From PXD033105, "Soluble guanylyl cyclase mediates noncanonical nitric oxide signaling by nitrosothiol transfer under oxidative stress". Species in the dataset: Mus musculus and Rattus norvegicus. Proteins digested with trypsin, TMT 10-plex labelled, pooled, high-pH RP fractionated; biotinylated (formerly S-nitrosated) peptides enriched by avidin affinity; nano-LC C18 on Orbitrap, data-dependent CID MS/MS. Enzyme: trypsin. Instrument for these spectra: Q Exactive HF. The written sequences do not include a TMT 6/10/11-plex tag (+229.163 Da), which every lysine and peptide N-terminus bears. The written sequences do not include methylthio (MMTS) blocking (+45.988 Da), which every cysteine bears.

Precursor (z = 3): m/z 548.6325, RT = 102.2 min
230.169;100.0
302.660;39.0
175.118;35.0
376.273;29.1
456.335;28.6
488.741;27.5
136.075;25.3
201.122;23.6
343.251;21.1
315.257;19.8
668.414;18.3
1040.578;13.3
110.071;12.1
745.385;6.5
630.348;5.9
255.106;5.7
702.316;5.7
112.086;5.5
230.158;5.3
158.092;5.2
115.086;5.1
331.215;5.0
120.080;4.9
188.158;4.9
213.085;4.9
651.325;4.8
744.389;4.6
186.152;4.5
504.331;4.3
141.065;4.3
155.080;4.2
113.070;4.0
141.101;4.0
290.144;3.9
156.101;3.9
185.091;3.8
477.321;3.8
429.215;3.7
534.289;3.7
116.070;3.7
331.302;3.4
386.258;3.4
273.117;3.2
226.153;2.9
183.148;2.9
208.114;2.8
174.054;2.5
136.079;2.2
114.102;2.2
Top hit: ILPDGTVDGTRDR
Match confidence: very strong, 99%
Other possibilities: none
Modifications: only the fixed ones; Formula: C66[13C]4H119N20[15N]O24; Calculated mass: 1642.8841 Da; Precursor error: -5.1 ppm; Explained intensity: 67%; Bond coverage: 6 of 12; Neutral mass: 1642.876 Da; Stretches of unproven order: P3-D4, G5-D8, G9-R11
Fragment matches: {"230.169": "cleaved tag", "302.660": "y5++", "175.118": "y1", "456.335": "b2", "488.741": "y9++", "201.122": "internal TV", "343.251": "b1", "315.257": "a1", "668.414": "b4", "1040.578": "b8", "702.316": "y6-NH3", "112.086": "R-NH3 immonium", "158.092": "y1-NH3", "213.085": "internal PD", "651.325": "y12++", "290.144": "y2", "185.091": "internal PD-CO", "429.215": "y3-NH3", "273.117": "y2-NH3"}